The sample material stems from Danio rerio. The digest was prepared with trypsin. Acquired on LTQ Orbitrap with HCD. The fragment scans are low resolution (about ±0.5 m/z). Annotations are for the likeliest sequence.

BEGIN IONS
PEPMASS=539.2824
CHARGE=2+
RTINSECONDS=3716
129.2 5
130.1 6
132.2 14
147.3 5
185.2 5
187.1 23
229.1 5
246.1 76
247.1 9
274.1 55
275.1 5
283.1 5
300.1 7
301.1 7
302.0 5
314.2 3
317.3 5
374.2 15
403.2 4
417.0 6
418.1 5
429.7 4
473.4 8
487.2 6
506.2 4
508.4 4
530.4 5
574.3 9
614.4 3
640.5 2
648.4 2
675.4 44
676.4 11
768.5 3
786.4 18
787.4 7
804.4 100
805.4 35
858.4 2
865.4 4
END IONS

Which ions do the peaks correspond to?
  804.4 y8
  246.1 a2
  274.1 b2
  675.4 y7
  805.4 y8 iso1
  786.4 y8-H2O
  374.2 y4
  676.4 y7 iso1
  574.3 y6
  473.4 y5
  300.1 y3-NH3
  130.1 y1-NH3
  530.4 prec-H2O++
  317.3 y3
  129.2 y1-H2O
  403.2 b3

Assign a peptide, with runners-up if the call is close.
SWETTVGGLK [0.99]

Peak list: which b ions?
b2 and b3.

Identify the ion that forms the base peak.
Peak m/z 804.4 -> y8: the last 8 residues (ETTVGGLK), charge 1+.

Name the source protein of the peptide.
ER membrane protein complex subunit 1 (emc1, A0A8M9PDY1), residues 109 to 118.